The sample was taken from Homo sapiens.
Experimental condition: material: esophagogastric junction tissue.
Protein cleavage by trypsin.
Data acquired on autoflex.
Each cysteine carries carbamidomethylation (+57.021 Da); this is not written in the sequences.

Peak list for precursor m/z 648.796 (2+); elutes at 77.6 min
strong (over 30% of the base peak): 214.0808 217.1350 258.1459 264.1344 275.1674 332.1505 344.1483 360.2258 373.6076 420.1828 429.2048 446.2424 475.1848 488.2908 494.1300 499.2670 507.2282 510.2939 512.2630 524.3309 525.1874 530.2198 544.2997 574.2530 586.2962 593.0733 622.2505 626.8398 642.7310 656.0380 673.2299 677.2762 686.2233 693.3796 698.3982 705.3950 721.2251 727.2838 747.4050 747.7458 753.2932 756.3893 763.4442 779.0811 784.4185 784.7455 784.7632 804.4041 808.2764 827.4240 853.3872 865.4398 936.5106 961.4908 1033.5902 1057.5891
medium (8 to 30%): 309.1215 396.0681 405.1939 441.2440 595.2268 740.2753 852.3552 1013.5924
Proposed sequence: IDDMMFVLQGQ
How sure: tentative
Explained peaks: {"332.1505": "y3", "544.2997": "y5", "344.1483": "b3", "475.1848": "b4", "753.2932": "b6", "852.3552": "b7"}